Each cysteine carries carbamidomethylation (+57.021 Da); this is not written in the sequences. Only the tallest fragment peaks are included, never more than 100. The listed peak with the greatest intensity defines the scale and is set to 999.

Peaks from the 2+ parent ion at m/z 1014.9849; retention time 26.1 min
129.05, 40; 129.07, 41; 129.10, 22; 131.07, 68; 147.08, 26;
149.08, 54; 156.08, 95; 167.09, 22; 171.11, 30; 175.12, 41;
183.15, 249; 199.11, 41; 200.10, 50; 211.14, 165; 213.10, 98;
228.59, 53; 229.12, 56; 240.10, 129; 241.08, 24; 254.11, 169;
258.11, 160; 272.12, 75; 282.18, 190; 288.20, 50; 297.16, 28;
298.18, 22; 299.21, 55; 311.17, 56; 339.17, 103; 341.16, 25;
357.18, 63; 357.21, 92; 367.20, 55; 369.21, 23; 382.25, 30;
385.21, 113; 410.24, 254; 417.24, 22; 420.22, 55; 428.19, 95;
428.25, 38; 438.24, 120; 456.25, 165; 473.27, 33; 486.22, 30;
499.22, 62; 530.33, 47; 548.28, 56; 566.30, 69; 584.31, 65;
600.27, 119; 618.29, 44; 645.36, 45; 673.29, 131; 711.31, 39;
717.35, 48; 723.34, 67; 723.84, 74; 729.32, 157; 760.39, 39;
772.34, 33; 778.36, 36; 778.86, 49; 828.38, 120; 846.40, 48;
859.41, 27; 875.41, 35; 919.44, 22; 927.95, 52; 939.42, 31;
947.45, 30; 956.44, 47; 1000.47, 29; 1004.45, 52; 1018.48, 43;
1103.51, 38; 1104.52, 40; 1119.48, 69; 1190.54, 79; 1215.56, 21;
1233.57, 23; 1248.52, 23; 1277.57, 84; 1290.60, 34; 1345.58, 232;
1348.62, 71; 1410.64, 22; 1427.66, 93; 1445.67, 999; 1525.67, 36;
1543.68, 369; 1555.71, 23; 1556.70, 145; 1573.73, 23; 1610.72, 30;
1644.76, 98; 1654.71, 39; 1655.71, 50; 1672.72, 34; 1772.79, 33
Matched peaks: y1 +H = 156.08, y2 +G = 213.10, y3 +Q = 341.16, y4 +S = 428.19, y5 +A = 499.22, y6 +T = 600.27, y7 +E = 729.32, y8 +V = 828.38, y9 +Q = 956.44, y10 +F = 1103.51, y11 +S = 1190.54, y12 +S = 1277.57, y13 +A = 1348.62, y14 +P = 1445.67, y14++ = 723.34, y15 +Q = 1573.73, y16 +A = 1644.76, y18++ +PI = 927.95, b3 +SSP = 272.12, b4 +I = 385.21, b5 +A = 456.25, b6 +Q = 584.31, y7-H2O = 711.31, y9-NH3 = 939.42, y14-H2O = 1427.66, y15-H2O = 1555.71, y15-NH3 = 1556.70, y15-H2O++ = 778.36, y18-NH3++ = 919.44, b3-H2O = 254.11, b4-H2O = 367.20, b5-H2O = 438.24, b6-H2O = 566.30, a2 = 147.08, a4 = 357.21, a5 = 428.25, internal-PI-CO = 183.15, internal-AQ = 200.10, internal-PI = 211.14, internal-VE = 229.12, internal-PIA = 282.18, internal-AQP = 297.16, internal-SPI = 298.18, internal-QVE-H2O = 339.17, internal-QVE = 357.18, internal-SPIA = 369.21, internal-PIAQ = 410.24, internal-PASSFQ = 618.29, y14++ iso1 = 723.84, y15-H2O++ iso1 = 778.86
Best candidate: SSPIAQPASSFQVETASQGH
Confidence: 99%
Other possibilities: -
Molecular formula: C86H133N25O32
Calculated monoisotopic mass: 2027.9548 Da
Precursor mass error: +0.2 ppm
Explained intensity: 65%
Backbone bonds with an ion: 18 of 19
Protein match: 5'-3' exoribonuclease 1 (XRN1, Q8IZH2)
Neutral mass: 2027.955 Da
Order not fixed by the main ion series: none

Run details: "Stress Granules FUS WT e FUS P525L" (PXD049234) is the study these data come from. Species of origin: Homo sapiens. Experimental condition: material: stress granule immunoprecipitate; genotype: FUS wild type; treatment: anti-GFP pull-down (GFP-G3BP1); stress: sodium arsenite 0.5 mM. Proteins were cut into peptides with trypsin. Mass spectrometer: Orbitrap Exploris 480. Fragmentation method: HCD.